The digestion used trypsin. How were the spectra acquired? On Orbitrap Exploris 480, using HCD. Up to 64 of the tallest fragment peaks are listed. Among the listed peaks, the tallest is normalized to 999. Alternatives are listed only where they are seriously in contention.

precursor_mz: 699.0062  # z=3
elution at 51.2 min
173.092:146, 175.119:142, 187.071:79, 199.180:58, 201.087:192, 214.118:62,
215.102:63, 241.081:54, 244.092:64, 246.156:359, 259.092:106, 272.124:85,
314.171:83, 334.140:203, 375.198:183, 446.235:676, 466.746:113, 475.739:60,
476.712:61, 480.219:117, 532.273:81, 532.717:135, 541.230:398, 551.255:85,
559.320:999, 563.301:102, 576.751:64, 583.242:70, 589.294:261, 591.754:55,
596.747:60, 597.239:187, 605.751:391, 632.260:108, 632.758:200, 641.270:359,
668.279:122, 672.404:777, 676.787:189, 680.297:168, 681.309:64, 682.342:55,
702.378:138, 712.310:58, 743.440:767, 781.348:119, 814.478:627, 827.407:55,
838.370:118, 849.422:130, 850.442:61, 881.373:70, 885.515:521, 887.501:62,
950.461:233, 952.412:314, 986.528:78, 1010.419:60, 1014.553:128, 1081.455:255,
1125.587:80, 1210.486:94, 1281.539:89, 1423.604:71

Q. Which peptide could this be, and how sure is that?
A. {"AEAAHAETGNEEAAALIAEAR": "very strong"}

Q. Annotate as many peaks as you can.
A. 559.320 -> y(5), 672.404 -> y(6), 743.440 -> y(7), 446.235 -> y(4), 814.478 -> y(8), 885.515 -> y(9), 541.230 -> b(11)(2+), 605.751 -> b(12)(2+), 246.156 -> y(2), 641.270 -> b(13)(2+), 952.412 -> b(10), 1081.455 -> b(11), 632.758 -> b(13)-17(2+), 201.087 -> b(2), 676.787 -> b(14)(2+), 597.239 -> b(12)-17(2+), 375.198 -> y(3), 680.297 -> b(7), 173.092 -> a(2), 175.119 -> y(1), 532.717 -> b(11)-17(2+), 1014.553 -> y(10), 668.279 -> b(14)-17(2+), 781.348 -> b(8), 838.370 -> b(9), 480.219 -> b(5), 632.260 -> b(13)-18(2+), 259.092 -> internal EE, 563.301 -> y(11)-18(2+), 1210.486 -> b(12), 1281.539 -> b(13), 551.255 -> b(6), 272.124 -> b(3), 314.171 -> internal IAE, 1125.587 -> y(11)-18, 1423.604 -> b(15), 244.092 -> internal NE, 214.118 -> internal AAA, 476.712 -> b(10)(2+), 596.747 -> b(12)-18(2+), 712.310 -> b(15)(2+), 241.081 -> internal EE-18

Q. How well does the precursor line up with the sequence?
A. Error -0.5 ppm vs. calculated m/z 699.0065.

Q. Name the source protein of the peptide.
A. Extracellular solute-binding protein, family 1 (Pden_4658, A1BB25), residues 354 to 374.